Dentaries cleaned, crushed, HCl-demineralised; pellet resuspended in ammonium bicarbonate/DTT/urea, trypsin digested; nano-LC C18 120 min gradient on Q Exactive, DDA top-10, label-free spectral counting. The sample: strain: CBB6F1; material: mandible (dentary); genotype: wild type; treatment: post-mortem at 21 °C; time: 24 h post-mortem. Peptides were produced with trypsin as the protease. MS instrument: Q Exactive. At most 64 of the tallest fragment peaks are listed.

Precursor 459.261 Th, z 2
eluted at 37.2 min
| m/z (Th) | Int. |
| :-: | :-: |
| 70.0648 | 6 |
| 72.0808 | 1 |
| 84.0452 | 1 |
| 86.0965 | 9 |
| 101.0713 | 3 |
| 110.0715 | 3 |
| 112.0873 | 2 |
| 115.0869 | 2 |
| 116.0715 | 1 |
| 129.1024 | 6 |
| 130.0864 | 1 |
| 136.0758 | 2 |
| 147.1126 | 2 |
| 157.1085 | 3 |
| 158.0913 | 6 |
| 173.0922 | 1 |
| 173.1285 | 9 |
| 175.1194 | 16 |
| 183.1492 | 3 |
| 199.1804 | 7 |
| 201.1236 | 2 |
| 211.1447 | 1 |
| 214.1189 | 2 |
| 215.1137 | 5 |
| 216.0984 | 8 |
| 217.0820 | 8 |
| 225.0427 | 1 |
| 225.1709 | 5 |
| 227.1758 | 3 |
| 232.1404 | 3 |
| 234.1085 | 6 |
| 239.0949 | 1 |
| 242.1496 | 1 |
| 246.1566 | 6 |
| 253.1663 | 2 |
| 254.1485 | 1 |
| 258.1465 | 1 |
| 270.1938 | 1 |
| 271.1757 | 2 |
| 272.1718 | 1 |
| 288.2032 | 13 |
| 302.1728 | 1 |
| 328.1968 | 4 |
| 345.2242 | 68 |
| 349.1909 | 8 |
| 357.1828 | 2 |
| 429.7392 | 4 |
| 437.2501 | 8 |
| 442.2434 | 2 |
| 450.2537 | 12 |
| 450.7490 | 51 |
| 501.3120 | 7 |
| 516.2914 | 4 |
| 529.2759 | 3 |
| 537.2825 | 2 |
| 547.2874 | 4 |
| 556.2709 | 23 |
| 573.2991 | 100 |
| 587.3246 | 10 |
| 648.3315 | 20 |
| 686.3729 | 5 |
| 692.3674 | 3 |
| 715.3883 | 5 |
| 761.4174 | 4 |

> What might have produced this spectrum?
RLTSDLGR
How sure: 0.99

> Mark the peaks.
{"573.2991": "b5", "345.2242": "y3", "450.7490": "prec-NH3++", "556.2709": "b5-NH3", "648.3315": "y6", "175.1194": "y1", "450.2537": "prec-H2O++", "86.0965": "imm(L/I)", "158.0913": "y1-NH3", "215.1137": "y2-NH3", "761.4174": "y7", "328.1968": "y3-NH3", "547.2874": "y5", "232.1404": "y2", "157.1085": "y1-H2O", "529.2759": "y5-H2O", "253.1663": "b2-NH3", "112.0873": "imm(R-NH3)", "442.2434": "y4-H2O", "302.1728": "int LTS", "270.1938": "b2"}